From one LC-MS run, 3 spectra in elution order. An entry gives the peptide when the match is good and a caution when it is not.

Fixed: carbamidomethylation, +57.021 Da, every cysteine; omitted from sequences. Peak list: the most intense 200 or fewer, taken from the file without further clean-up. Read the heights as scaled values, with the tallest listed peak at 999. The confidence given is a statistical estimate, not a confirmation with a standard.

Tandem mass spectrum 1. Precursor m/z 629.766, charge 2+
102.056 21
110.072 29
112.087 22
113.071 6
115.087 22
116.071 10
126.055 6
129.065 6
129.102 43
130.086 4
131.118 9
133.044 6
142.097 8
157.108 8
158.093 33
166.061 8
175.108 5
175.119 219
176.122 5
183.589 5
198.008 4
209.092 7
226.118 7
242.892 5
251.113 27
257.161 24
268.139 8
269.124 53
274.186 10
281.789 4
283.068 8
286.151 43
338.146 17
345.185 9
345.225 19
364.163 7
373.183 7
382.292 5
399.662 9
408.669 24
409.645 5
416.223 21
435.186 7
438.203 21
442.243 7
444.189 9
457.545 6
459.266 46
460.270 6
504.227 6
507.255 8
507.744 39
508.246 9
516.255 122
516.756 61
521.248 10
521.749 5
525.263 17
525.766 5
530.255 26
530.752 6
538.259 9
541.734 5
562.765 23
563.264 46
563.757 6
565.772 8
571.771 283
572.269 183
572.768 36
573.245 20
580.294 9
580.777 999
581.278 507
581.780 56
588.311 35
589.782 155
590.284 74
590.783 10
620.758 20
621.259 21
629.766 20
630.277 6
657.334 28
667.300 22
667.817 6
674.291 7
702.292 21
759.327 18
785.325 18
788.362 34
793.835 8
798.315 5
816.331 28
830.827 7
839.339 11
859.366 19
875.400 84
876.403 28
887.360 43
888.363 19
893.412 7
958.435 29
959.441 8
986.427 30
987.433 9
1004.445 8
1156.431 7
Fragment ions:
175.119: y1
274.186: y2
345.225: y3
459.266: y4
588.311: y5
286.151: b2
373.183: b3
504.227: b4
157.108: y1-H2O
158.093: y1-NH3
257.161: y2-NH3
442.243: y4-NH3
657.334: y6-H3PO4
788.362: y7-H3PO4
875.400: y8-H3PO4
438.203: y8-H3PO4^2
516.255: y9-H3PO4^2
268.139: b2-H2O
269.124: b2-NH3
573.245: b5-H3PO4
702.292: b6-H3PO4
816.331: b7-H3PO4
408.669: b7-H3PO4^2
887.360: b8-H3PO4
444.189: b8-H3PO4^2
986.427: b9-H3PO4
102.056: a1
345.185: a3
580.777: prec-H3PO4^2
620.758: prec-H2O^2
621.259: prec-NH3^2
629.766: prec^2
112.087: R-NH3 immonium
176.122: y1 isotope
460.270: y4 isotope
516.756: y9-H3PO4^2 isotope
581.278: prec-H3PO4^2 isotope
581.780: prec-H3PO4^2 2nd isotope
876.403: y8-H3PO4 isotope
888.363: b8-H3PO4 isotope
987.433: b9-H3PO4 isotope
Proposed peptides:
1. ERSMS(ph)ENAVR | 85%
2. ERS(ph)MSENAVR | 15%
Localization is not certain.
Backbone bonds with an ion: 8 of 9

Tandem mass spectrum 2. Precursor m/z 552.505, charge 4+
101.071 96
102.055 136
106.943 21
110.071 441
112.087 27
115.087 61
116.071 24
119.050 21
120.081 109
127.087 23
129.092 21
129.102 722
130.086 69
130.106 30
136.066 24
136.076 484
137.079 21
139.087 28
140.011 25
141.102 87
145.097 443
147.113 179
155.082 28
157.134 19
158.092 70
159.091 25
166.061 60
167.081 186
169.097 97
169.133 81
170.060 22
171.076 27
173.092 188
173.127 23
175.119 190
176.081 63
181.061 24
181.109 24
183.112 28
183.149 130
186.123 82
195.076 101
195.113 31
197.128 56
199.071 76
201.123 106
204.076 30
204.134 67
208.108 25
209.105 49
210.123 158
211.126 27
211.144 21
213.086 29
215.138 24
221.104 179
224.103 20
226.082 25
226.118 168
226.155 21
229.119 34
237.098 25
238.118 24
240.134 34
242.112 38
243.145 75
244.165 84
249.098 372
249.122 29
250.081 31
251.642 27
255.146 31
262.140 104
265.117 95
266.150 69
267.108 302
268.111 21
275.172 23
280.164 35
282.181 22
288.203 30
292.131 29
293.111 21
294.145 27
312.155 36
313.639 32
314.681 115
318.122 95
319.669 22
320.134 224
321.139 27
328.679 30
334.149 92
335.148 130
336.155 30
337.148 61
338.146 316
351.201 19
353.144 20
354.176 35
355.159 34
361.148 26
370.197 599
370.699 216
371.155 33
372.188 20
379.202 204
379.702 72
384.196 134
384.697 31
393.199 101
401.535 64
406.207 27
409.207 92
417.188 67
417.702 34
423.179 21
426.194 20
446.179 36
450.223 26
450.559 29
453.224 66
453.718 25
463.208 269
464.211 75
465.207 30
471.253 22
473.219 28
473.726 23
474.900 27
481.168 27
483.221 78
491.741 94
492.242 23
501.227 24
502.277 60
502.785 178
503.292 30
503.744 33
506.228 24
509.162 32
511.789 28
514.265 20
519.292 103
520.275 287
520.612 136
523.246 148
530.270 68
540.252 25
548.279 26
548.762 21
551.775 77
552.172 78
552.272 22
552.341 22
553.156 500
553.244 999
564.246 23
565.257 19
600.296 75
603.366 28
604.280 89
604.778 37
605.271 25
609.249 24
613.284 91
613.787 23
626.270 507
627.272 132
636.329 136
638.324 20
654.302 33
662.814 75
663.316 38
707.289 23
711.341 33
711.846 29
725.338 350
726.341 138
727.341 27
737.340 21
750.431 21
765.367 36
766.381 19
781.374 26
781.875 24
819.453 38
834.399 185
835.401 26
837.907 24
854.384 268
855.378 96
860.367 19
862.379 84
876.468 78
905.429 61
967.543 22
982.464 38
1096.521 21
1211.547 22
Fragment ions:
175.119: y1
335.148: y2
463.208: y3
626.270: y4
313.639: y4^2
725.338: y5
854.384: y6
491.741: y7^2
1096.521: y8
548.762: y8^2
613.284: y9^2
662.814: y10^2
711.341: y11^2
267.108: b2
338.146: b3
548.279: b5
158.092: y1-NH3
318.122: y2-NH3
446.179: y3-NH3
609.249: y4-NH3
540.252: y8-NH3^2
604.280: y9-H2O^2
654.302: y10-NH3^2
781.374: y13-H3PO4^2
837.907: y14-H3PO4^2
249.098: b2-H2O
320.134: b3-H2O
417.188: b4-H2O
530.270: b5-H2O
393.199: b8-H3PO4^2
102.055: a1
282.181: int. APL
354.176: int. ENK-H2O
372.188: int. ENK
471.253: int. VENK
501.227: int. ENKE
520.275: int. KEVY
101.071: Q immonium
110.071: H immonium
112.087: R-NH3 immonium
136.076: Y immonium
137.079: Y immonium isotope
268.111: b2 isotope
321.139: b3-H2O isotope
336.155: y2 isotope
464.211: y3 isotope
492.242: y7^2 isotope
604.778: y9-H2O^2 isotope
613.787: y9^2 isotope
627.272: y4 isotope
663.316: y10^2 isotope
711.846: y11^2 isotope
726.341: y5 isotope
727.341: y5 2nd isotope
781.875: y13-H3PO4^2 isotope
Proposed peptides:
1. EHAPLAS(ph)PVENKEVYQCR | 99%
Backbone bonds with an ion: 14 of 17

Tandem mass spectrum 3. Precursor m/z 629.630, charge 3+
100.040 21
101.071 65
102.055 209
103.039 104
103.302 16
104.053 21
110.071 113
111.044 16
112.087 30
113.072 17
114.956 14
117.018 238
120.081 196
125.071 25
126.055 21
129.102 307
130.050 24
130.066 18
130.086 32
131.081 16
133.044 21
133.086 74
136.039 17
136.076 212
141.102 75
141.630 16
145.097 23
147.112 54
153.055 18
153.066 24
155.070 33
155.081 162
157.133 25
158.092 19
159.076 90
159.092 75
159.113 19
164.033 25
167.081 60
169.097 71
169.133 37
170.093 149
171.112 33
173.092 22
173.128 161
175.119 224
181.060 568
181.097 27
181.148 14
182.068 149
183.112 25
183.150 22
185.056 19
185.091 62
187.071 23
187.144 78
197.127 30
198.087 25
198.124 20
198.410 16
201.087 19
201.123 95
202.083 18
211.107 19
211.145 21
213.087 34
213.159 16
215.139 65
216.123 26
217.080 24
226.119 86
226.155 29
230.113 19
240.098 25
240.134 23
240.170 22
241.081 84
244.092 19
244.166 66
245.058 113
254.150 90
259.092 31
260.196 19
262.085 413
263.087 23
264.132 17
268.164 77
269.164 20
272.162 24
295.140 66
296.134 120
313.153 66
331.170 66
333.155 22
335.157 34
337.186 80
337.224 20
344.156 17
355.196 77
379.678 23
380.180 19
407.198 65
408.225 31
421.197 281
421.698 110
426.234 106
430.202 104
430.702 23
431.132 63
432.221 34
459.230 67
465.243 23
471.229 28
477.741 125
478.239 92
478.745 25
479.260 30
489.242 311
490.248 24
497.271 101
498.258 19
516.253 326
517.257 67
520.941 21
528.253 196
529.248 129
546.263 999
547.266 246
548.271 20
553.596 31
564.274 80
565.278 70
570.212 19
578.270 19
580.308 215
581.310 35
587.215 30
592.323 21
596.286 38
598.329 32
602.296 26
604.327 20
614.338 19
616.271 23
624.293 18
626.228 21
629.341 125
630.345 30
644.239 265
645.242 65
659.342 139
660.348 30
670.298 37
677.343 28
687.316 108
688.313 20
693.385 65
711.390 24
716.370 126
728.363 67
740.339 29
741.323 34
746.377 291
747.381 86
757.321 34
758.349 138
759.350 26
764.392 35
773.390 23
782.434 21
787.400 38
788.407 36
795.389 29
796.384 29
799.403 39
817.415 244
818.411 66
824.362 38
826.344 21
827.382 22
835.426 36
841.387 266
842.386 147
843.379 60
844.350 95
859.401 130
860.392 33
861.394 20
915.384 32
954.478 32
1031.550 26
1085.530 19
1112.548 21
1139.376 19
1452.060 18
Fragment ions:
175.119: y1
587.215: y5
644.239: y6
757.321: y7
844.350: y8
915.384: y9
262.085: b2
529.248: b5
616.271: b6
687.316: b7
758.349: b8
859.401: b9
158.092: y1-NH3
331.170: y3-H3PO4
432.221: y4-H3PO4
489.242: y5-H3PO4
546.263: y6-H3PO4
626.228: y6-H2O
659.342: y7-H3PO4
746.377: y8-H3PO4
826.344: y8-H2O
817.415: y9-H3PO4
1031.550: y11-H3PO4
198.087: b2-CH4SO
245.058: b2-NH3
295.140: b3-CH4SO
465.243: b5-CH4SO
670.298: b7-NH3
740.339: b8-H2O
741.323: b8-NH3
841.387: b9-H2O
954.478: b10-H2O
1112.548: b12-H2O
230.113: int. SAA
254.150: int. LSA-H2O
268.164: int. PGL
272.162: int. LSA
355.196: int. PGLS
426.234: int. PGLSA
497.271: int. PGLSAA
104.053: M immonium
112.087: R-NH3 immonium
263.087: b2 isotope
490.248: y5-H3PO4 isotope
547.266: y6-H3PO4 isotope
548.271: y6-H3PO4 2nd isotope
645.242: y6 isotope
660.348: y7-H3PO4 isotope
688.313: b7 isotope
747.381: y8-H3PO4 isotope
759.350: b8 isotope
818.411: y9-H3PO4 isotope
842.386: b9-H2O isotope
Proposed peptides:
1. NM(ox)PGLSAATLASLGGTSS(ph)R | 55%
2. NM(ox)PGLSAATLASLGGTS(ph)SR | 35%
3. NM(ox)PGLSAATLASLGGT(ph)SSR | 5%
Localization is not certain.

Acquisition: Organism(s): Homo sapiens. Conditions of this sample: health: multiple myeloma; strain: AMO-1; extract: phosphopeptide enrichment (Fe3+-IMAC). Digestion was done with trypsin. Instrument: Q Exactive Plus (fragmentation by HCD).